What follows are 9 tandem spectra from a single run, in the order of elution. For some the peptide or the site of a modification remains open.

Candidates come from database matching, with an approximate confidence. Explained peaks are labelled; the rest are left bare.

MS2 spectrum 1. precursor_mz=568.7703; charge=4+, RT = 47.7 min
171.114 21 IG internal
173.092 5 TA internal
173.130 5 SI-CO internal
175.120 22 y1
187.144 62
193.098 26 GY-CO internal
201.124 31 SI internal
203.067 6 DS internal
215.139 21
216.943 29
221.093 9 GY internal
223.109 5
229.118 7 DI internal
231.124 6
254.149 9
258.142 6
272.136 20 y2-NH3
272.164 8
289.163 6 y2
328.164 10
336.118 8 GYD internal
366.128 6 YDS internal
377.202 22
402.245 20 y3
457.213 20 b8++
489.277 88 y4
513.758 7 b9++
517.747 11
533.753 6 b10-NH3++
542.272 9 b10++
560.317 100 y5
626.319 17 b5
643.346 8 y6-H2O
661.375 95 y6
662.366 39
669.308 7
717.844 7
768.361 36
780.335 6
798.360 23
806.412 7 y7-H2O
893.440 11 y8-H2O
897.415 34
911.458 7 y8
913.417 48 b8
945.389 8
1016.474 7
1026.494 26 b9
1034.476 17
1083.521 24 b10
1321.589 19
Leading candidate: KHQTMTADIGYDSYTASINR [0.99]
Mods: none
Monoisotopic mass: 2271.0590 Da
Explained intensity: 63%
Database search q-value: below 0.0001

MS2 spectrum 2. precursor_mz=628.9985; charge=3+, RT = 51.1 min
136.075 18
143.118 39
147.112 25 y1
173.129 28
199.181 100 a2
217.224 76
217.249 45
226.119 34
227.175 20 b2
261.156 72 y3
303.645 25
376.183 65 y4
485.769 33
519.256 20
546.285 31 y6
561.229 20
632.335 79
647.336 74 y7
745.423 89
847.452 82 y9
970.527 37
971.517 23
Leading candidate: LITVHM[+15.9949]GNGVSLTAVDGGK [0.90]
Mods: oxidation on M6
Monoisotopic mass: 1883.9775 Da
Explained intensity: 45%
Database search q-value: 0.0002

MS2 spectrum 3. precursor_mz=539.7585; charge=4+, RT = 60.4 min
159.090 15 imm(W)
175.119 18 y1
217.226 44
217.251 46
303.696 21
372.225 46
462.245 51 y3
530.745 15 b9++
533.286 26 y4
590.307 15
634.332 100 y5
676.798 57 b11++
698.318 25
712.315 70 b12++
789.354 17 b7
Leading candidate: RGLMTDDDRYEAVTATWR [0.90]
Mods: none
Monoisotopic mass: 2155.0117 Da
Explained intensity: 65%
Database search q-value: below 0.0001

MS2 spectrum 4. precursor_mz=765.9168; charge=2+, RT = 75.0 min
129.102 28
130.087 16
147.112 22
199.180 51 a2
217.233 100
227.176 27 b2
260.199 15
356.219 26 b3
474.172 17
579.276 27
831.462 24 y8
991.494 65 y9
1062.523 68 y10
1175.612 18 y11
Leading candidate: LLELAC[+57.0215]GTGIQSIR [0.90]
Mods: carbamidomethylation on C6
Monoisotopic mass: 1529.8236 Da
Explained intensity: 55%
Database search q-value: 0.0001

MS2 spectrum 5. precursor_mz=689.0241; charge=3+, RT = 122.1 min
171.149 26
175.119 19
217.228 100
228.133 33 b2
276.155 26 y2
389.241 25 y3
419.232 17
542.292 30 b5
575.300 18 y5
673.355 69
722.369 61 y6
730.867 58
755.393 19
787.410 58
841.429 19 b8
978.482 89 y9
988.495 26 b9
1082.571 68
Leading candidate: INSQVLADFVGAQFADLKE [0.99]
Mods: none
Monoisotopic mass: 2064.0528 Da
Explained intensity: 43%
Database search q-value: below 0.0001

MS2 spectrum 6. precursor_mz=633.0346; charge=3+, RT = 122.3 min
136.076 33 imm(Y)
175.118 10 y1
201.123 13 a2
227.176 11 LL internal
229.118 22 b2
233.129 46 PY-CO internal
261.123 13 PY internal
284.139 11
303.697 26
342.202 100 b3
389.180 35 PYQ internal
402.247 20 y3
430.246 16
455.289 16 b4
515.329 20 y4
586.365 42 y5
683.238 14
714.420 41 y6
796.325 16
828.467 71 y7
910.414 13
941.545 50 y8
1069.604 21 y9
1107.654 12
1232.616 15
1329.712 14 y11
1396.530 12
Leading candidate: IDLLLPYQINQALLNR [0.99]
Mods: none
Monoisotopic mass: 1896.0833 Da
Explained intensity: 81%
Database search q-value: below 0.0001

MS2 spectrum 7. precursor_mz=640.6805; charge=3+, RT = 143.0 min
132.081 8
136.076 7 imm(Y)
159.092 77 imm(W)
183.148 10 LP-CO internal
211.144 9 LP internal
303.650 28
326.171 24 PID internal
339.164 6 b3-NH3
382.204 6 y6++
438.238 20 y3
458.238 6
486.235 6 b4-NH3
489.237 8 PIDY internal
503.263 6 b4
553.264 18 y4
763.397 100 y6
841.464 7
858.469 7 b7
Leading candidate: QLNFLLEWLPIDYQK [0.90]
Mods: none
Monoisotopic mass: 1919.0193 Da
Explained intensity: 86%
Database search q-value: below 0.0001

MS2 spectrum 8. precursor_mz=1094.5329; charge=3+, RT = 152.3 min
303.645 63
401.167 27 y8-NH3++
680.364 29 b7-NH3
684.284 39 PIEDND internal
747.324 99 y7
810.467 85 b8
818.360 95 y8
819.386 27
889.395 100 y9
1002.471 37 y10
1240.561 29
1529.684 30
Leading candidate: AIVDLANLPIEDNDFLYDTFLAAGEDNNAK [0.60]

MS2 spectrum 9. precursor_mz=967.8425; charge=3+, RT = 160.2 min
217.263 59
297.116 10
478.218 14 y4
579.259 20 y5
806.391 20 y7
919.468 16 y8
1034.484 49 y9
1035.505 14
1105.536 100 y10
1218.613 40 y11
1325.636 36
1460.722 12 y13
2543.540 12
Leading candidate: GLGSSSSVIVAGIELANQLADLNLTDSEK [0.90]
Mods: none
Monoisotopic mass: 2900.4979 Da
Explained intensity: 67%
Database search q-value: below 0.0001

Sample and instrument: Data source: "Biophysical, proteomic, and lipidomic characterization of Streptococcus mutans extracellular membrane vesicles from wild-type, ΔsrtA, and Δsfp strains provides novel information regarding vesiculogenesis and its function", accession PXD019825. Sampled organism(s): Streptococcus mutans serotype C. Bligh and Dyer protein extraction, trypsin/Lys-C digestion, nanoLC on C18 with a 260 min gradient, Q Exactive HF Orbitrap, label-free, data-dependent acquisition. Sample details: material: cytoplasmic membrane; medium: Terleckyj defined medium; genotype: sfp deletion. The protease here was trypsin. Data were collected on Q Exactive HF.